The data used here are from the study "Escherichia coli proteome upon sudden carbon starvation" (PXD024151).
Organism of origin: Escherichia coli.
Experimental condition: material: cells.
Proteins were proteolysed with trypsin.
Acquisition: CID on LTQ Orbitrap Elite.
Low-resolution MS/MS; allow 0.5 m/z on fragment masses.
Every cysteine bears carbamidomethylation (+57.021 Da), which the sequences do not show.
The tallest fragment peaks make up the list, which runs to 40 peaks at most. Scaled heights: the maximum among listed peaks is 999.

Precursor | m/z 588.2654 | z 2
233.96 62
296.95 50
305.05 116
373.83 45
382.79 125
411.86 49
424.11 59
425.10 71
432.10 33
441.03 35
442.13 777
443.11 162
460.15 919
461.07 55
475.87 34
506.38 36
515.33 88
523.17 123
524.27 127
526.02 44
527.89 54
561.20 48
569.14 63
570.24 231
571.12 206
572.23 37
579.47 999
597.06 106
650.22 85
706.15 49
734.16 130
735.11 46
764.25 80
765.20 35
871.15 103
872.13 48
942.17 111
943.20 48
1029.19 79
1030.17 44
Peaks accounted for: {"233.96": "y2", "296.95": "b3", "305.05": "y3", "382.79": "y7++", "411.86": "b4", "424.11": "y4-H2O", "425.10": "y4-NH3", "442.13": "y4", "443.11": "y4 iso1", "515.33": "b10++", "526.02": "b5", "561.20": "y5-H2O", "569.14": "a6", "579.47": "precursor-H2O++", "597.06": "b6", "650.22": "y6", "706.15": "a7", "734.16": "b7", "735.11": "b7 iso1", "764.25": "y7", "765.20": "y7 iso1", "871.15": "b8", "872.13": "b8 iso1", "942.17": "b9", "943.20": "b9 iso1", "1029.19": "b10", "1030.17": "b10 iso1"}
Proposed peptide: [Gln->pyro-Glu]-QNADNAHHASK
Probability correct: 99%
Could also be: none
PTMs: cyclisation to pyroglutamate on the N-terminus | Theoretical neutral mass: 1174.5115 Da | Precursor mass error: +4.0 ppm | Intensity explained: 66% | Cleavages seen: 8 of 10 | Order not fixed by the main ion series: Q1-A3